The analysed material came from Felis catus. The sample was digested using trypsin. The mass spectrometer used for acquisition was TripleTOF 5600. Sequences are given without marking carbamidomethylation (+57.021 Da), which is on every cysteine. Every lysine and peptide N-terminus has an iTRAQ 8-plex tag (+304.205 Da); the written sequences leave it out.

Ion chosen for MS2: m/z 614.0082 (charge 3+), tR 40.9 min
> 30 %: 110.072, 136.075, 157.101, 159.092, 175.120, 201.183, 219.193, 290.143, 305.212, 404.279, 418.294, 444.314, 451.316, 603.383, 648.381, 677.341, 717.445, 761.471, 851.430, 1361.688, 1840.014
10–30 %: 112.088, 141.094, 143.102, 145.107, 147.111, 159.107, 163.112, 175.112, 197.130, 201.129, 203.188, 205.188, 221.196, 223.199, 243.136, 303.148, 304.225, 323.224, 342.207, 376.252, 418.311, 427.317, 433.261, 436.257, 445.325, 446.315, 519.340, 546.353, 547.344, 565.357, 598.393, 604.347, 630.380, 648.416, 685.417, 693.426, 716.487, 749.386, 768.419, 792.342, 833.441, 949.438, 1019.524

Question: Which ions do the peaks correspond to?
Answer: 136.075 [Imm-Y], 175.120 [y1], 290.143 [y2], 305.212 [intact tag], 418.294 [b1], 519.340 [b2], 648.381 [b3], 761.471 [b4], 833.441 [b11++], 851.430 [y6], 949.438 [y7-NH3]

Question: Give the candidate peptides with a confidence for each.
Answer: LTELLDLYREDR
Chance of being right: 99%

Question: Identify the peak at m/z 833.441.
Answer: m/z 833.441 represents b11++, namely the first 11 residues (LTELLDLYRED), charge 2+.

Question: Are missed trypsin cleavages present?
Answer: 1 altogether: after R9.

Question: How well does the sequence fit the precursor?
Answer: Taking 614.0088 as the calculated m/z, the error equals -0.9 ppm.